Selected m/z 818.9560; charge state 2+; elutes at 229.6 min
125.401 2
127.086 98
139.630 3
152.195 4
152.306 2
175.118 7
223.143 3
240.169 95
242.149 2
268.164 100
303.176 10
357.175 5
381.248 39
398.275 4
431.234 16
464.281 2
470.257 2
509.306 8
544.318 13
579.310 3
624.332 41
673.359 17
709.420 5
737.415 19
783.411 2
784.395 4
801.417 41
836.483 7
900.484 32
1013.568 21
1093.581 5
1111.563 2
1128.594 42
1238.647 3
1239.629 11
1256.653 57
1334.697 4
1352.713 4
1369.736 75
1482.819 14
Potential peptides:
1) (+57.02)-PLLQDLVQELQQR, probable
Chemical formula: C71H121N21O23
Mass error: +1.8 ppm
Bonds covered: 12 of 12
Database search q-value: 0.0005
Observed mass: 1635.897 Da
Fragment annotation: 268.164 (b2), 127.086 (a1), 240.169 (a2), 1369.736 (y11), 1256.653 (y10), 1128.594 (y9), 801.417 (y6), 624.332 (b5), 381.248 (b3), 900.484 (y7), 1013.568 (y8), 737.415 (b6), 673.359 (y5), 431.234 (y3), 1482.819 (y12), 544.318 (y4), 1239.629 (y10-NH3), 303.176 (y2), 509.306 (b4), 175.118 (y1), 836.483 (b7), 357.175 (int. LQD), 709.420 (a6), 1093.581 (b9), 1352.713 (y11-NH3), 784.395 (y6-NH3), 1238.647 (y10-H2O), 470.257 (int. LLQD), 1111.563 (y9-NH3), 783.411 (y6-H2O), 242.149 (int. LQ)

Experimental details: Sample conditions: organism: Synechococcus; treatment: cyanophage infection. Digestion was done with trypsin. Spectra were acquired by HCD fragmentation; the instrument was Q Exactive.